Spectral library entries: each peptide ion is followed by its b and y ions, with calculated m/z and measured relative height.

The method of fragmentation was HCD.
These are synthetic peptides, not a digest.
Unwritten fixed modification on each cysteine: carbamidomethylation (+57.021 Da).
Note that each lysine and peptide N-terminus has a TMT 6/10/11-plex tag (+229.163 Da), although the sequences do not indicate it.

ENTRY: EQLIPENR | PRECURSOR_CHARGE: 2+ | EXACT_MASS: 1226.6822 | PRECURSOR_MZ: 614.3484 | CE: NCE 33
# m/e|Intensity|assignment
289.1619|100|y2
713.4395|49|b4
175.1190|32|y1
515.2573|28|y4
359.2128|27|b1
487.2714|20|b2
939.5349|14|b6
869.4839|8|y7
628.3413|7|y5
741.4254|5|y6
1053.5778|4|b7

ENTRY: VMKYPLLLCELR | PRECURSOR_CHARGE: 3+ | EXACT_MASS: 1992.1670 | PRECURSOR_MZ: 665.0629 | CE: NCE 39
# m/e|Intensity|assignment
288.2030|100|y2
652.4142|83|b7++
490.8038|82|b4++
595.8722|70|b6++
175.1190|58|y1
409.2721|47|b3++
1013.5812|38|y8
708.9563|37|b8++
329.2386|31|b1
832.9751|28|y11++
853.4929|27|b10++
803.4444|17|y6
690.3604|15|y5
788.9716|15|b9++
460.2791|13|b2
577.2762|10|y4
1176.6445|10|y9
767.4548|9|y10++
539.3302|8|b5++
910.0349|7|b11++
916.5284|6|y7
817.5370|5|b3
417.2456|4|y3
980.6003|3|b4
507.2943|2|y8++
1303.8212|1|b7

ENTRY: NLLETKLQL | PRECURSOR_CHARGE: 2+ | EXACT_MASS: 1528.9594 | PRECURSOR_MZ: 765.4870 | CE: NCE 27
# m/e|Intensity|assignment
699.9397|100|b8++
635.9104|51|b7++
699.4238|33|b4
579.3683|29|b6++
457.2972|23|b2
570.3813|20|b3
344.2131|18|b1
831.5501|17|y5
960.5927|13|y6
1073.6768|13|y7
1186.7609|8|y8
800.4716|6|b5
730.5024|5|y4

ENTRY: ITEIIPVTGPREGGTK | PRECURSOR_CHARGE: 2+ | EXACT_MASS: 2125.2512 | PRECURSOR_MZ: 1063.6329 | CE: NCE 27
# m/e|Intensity|assignment
1327.7532|100|y11
799.5127|64|b5
686.4286|59|b4
573.3445|41|b3
343.2543|30|b1
376.2757|26|y1
1440.8372|24|y12
1784.0115|18|y15
664.3802|11|y11++
444.3019|10|b2
1553.9213|10|y13
892.5094|8|y15++
1030.5842|8|y8
1131.6320|8|y9
1682.9639|7|y14
720.9222|6|y12++
777.4643|6|y13++
591.3663|5|y4
995.6339|5|b7
768.4534|4|b12++
1096.6815|4|b8
973.5628|3|y7
477.3234|2|y2
515.7958|2|y8++
703.9321|2|b11++

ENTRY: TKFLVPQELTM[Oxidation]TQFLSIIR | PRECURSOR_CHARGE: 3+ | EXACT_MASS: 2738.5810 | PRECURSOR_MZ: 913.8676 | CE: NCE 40
# m/e|Intensity|assignment
474.8178|100|b4++
524.3520|61|b5++
418.2757|59|b3++
948.6282|47|b4
1047.6967|36|b5
835.5442|33|b3
977.5778|20|y8
876.5302|18|y7
701.4290|17|b8++
175.1190|16|y1
636.9077|14|b7++
688.4758|14|b2
344.7415|13|b2++
748.4716|12|y6
488.3191|10|y4
601.4032|8|y5
288.2030|4|y2
401.2871|4|y3
331.2179|3|b1
757.9709|3|b9++
1225.6609|3|y10
572.8784|2|b6++
1124.6133|2|y9
1272.8080|2|b7
1401.8506|2|b8
1338.7450|1|y11

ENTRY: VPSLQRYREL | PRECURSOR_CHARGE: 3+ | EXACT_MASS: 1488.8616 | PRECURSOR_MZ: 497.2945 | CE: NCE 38
# m/e|Intensity|assignment
329.2386|100|b1
513.3234|94|b3
581.3224|46|y9++
417.2456|34|y3
580.3090|19|y4
626.4075|16|b4
132.1019|9|y1
455.7872|8|b6++
537.3189|6|b7++
426.2914|3|b2
432.7379|3|y6++
489.2800|2|y7++
754.4661|2|b5
368.7086|1|y5++
1161.6375|1|y9

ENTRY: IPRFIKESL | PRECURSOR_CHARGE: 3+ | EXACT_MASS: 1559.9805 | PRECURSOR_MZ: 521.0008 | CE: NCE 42
# m/e|Intensity|assignment
483.2971|100|y6++
343.2543|61|b1
609.8740|25|y8++
298.7077|18|b3++
705.4344|15|y4
132.1019|9|y1
219.1339|8|y2
818.5185|4|y5
856.5606|4|b5
965.5869|4|y6
372.2419|2|b4++
428.7840|1|b5++
440.3070|1|b2
596.4081|1|b3

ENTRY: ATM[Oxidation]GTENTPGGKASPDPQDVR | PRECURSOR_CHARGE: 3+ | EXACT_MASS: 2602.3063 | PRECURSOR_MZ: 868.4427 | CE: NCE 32
# m/e|Intensity|assignment
614.3256|100|y5
274.1874|67|y2
995.5012|13|b16++
175.1190|12|y1
301.2073|8|b1
776.9177|7|y13++
402.2550|6|b2
826.4053|3|y7
913.4374|3|y8
389.2143|2|y3
810.4268|2|b12++
827.4415|2|y14++
836.4022|2|b6
845.9454|2|b13++
889.4614|2|b14++
950.4451|2|b7
984.4745|2|y9
1051.4928|2|b8
1165.5703|2|b19++
1552.8281|2|y13
549.2904|1|b3
884.4630|1|y15++
948.9843|1|y16++
1028.0188|1|y18++

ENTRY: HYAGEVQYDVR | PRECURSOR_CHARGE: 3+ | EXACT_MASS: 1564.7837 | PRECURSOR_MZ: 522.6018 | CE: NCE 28
# m/e|Intensity|assignment
394.2004|100|b5++
274.1874|71|y2
680.3362|69|y5
787.3936|59|b5
552.2776|52|y4
367.2291|34|b1
329.6791|25|b4++
443.7346|25|b6++
265.6499|23|b2++
779.4046|23|y6
965.4687|23|y8
301.1684|22|b3++
601.3296|20|b3
886.4620|19|b6
530.2924|18|b2
507.7639|17|b7++
389.2143|15|y3
658.3510|13|b4
175.1190|8|y1
390.2060|8|y6++
646.8091|6|b9++
340.6718|5|y5++
908.4472|4|y7
1036.5059|4|y9
184.1182|2|b1++
276.6425|2|y4++
1014.5206|2|b7
589.2956|1|b8++

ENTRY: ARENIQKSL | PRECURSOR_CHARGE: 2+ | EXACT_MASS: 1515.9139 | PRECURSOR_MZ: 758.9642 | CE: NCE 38
# m/e|Intensity|assignment
649.9009|100|b7++
693.4169|85|b8++
576.3918|55|y3
457.3084|40|b2
704.4504|40|y4
586.3510|35|b3
931.5774|35|y6
941.5366|35|b6
1060.6200|30|y7
700.3940|25|b4
301.2073|20|b1
608.8642|20|y8++
813.4780|20|b5
817.5345|15|y5

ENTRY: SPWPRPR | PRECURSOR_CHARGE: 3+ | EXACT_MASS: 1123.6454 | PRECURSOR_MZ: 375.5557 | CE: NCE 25
# m/e|Intensity|assignment
317.2022|100|b1
404.7325|82|y6++
600.3343|68|b3
175.1190|59|y1
525.3256|56|y4
272.1717|50|y2
263.1664|38|y4++
475.7741|35|b6++
427.2477|29|b5++
414.2550|18|b2
356.2061|9|y5++
428.2728|6|y3
711.4049|3|y5
808.4576|3|y6